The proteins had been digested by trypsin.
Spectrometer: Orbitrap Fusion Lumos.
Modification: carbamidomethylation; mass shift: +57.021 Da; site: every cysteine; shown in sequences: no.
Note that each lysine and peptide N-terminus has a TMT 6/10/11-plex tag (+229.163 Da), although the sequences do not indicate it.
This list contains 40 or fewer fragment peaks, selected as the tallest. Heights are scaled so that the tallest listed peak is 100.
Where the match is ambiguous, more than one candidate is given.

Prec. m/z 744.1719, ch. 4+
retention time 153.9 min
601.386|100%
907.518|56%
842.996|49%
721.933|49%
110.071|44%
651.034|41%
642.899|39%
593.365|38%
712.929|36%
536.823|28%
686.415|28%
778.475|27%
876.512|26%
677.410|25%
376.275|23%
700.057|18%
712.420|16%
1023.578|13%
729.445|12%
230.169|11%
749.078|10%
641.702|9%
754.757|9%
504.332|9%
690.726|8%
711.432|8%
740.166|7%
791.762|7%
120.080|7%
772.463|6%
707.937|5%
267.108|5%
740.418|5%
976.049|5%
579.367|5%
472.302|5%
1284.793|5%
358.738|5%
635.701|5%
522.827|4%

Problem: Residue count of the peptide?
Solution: The peptide has 19 residues.

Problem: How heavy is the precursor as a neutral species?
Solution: Taking the proton mass 1.00728 off the m/z and then multiplying by 4 gives 2972.658 Da.

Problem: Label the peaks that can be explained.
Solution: 376.275 y1, 504.332 y2, 601.386 y3, 729.445 y4, 876.512 y5, 1023.578 y6, 358.738 b2++, 472.302 b4++, 536.823 b5++, 593.365 b6++, 1284.793 b7, 642.899 b7++, 686.415 b8++, 721.933 b9++, 778.475 b10++, 842.996 b11++, 907.518 b12++, 976.049 b13++, 651.034 b13+++, 700.057 b14+++, 749.078 b15+++, 791.762 b16+++, 711.432 y4-H2O, 712.420 y4-NH3, 677.410 b8-H2O++, 712.929 b9-H2O++, 267.108 internal EH, 110.071 imm. H, 120.080 imm. F, 230.169 intact tag

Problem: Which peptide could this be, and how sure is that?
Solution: KELNELVSAIEEHFFQPQK (0.99)

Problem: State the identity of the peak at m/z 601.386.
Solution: m/z: 601.386 | Ion: y3 | Description: the last 3 residues (PQK), charge 1+

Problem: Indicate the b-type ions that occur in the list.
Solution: b2, b4, b5, b6, b7, b8, b9, b10, b11, b12, b13, b14, b15 and b16.

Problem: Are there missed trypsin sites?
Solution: 1 found, after K1.

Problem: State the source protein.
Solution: Phosphoglucomutase 2 (PGM2, A0ABI7YVM4), residues 586 to 604.